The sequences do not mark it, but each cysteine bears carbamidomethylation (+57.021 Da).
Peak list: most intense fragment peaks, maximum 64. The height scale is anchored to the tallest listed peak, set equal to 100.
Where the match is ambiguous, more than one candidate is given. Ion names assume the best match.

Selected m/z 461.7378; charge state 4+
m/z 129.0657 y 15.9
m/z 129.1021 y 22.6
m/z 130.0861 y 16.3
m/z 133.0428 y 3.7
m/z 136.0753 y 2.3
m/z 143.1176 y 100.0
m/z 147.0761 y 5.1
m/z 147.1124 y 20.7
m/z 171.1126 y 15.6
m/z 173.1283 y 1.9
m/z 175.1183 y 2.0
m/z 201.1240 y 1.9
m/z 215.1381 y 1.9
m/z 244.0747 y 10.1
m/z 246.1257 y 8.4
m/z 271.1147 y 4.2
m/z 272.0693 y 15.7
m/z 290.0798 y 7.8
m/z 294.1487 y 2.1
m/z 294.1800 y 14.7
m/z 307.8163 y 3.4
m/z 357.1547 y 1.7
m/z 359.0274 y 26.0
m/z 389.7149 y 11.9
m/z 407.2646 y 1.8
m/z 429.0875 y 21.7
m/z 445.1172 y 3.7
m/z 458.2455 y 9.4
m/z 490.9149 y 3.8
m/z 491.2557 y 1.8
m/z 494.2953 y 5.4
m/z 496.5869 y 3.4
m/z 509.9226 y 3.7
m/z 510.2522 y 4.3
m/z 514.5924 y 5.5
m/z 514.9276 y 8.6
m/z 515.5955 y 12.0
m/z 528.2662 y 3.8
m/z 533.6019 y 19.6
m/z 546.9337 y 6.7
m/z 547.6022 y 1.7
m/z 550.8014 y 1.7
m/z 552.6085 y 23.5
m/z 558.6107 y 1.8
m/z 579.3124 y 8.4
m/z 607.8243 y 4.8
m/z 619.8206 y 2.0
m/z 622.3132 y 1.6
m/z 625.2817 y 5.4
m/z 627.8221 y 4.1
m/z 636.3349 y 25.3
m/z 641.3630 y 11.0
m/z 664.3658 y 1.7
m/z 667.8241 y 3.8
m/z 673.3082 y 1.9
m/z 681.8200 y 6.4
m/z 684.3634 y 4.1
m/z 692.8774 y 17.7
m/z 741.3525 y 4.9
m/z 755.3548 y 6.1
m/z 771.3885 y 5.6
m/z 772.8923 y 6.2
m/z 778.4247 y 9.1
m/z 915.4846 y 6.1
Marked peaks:
ion	m/z
y1	147.11
y2	294.18
y3	407.26
y4	494.30
y5	641.36
y6	778.42
y6^2	389.71
y7	915.48
y7^2	458.25
y8^2	579.31
y9^2	636.33
y10^2	692.88
y11^2	772.89
y11^3	515.60
y12^3	558.61
b2	171.11
y1-H2O	129.10
y1-NH3	130.09
y9-NH3^2	627.82
y10-NH3^2	684.36
a2	143.12
internal SL-CO	173.13
internal SL	201.12
internal EC-H2O	272.07
internal EC	290.08
immonium C(cam)	133.04
Best hit: GLECINK[GG]HHFSLFK - almost certain
Chemical formula: C83H126N24O22S | Error: +1.2 ppm | Intensity explained: 60% | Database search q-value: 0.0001 | Source protein: AI607873 protein (Ifi207, B2RWU7) | Protein's organism: Mus musculus | Measured neutral mass: 1842.922 Da | Order taken from the database: G1-L2

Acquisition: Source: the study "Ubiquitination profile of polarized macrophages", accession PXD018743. Origin (species): Mus musculus. Recorded for this sample: material: macrophages; treatment: lipopolysaccharide; extract: K-ε-GG ubiquitin remnant peptide enrichment. Digest: trypsin. The instrument in this experiment was Q Exactive; ions were fragmented by HCD.